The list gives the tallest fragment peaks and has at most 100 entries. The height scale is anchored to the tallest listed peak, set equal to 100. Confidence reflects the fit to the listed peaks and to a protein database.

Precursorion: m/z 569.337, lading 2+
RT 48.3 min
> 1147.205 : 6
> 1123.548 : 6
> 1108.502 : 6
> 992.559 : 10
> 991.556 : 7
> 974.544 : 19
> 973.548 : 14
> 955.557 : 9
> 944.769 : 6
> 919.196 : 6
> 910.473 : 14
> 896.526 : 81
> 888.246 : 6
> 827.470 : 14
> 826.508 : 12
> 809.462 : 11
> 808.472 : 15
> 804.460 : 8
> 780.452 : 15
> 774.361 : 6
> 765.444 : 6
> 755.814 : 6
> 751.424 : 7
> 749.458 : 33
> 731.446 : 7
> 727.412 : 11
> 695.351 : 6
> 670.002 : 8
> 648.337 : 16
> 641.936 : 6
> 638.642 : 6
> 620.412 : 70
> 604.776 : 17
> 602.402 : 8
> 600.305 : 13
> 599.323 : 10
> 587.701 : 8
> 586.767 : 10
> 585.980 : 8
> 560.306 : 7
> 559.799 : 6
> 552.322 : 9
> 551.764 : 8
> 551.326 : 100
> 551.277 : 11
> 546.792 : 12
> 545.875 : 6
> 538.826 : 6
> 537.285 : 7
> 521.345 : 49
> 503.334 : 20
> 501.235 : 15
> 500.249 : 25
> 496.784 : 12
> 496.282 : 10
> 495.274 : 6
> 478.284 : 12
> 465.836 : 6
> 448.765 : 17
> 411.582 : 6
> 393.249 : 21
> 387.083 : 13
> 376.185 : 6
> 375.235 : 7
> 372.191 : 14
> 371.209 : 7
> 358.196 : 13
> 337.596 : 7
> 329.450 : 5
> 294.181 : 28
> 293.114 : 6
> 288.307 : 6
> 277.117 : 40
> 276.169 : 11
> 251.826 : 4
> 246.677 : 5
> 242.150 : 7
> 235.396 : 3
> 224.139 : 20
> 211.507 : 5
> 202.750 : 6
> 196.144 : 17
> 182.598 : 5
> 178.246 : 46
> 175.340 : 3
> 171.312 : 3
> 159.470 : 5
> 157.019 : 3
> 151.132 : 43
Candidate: QLFEVKVFK
ID confidence: very high
PTMs: none
Molecular formula: C56H88N12O13
Intensity explained: 48%
Protein: Ribonuclease H2 subunit B (RNASEH2B, Q5TBB1)
Residues: 59-67
Neutral mass: 1136.659 Da
Fragment assignments:
896.526 → y7
620.412 → y5
521.345 → y4
277.117 → int. FE
749.458 → y6
294.181 → y2
500.249 → b4-18
393.249 → y3
503.334 → y4-18
224.139 → b2-18
974.544 → b8-17
448.765 → y7^2
501.235 → b4-17
827.470 → b7-17
973.548 → b8-18
372.191 → b3-17
600.305 → b5-17
496.784 → b8^2 M+1
727.412 → b6-18
276.169 → y2-18
496.282 → b8^2
599.323 → b5-18
375.235 → y6^2
731.446 → y6-18
242.150 → b2
371.209 → b3-18
991.556 → b8
376.185 → int. FEV

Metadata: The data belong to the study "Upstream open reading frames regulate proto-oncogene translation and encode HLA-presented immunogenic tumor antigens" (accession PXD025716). The sample was obtained from Homo sapiens. Sample conditions: material: CD34-enriched hematopoietic progenitor cells from mobilized blood; clinical group: benign (no hematological malignancy); extract: HLA class I peptides (W6/32 immunoaffinity); method: nano-LC-MS/MS, Orbitrap Fusion Lumos, CID, positive. No digest: the peptides were measured without adding a protease. Fragmentation mode: CID.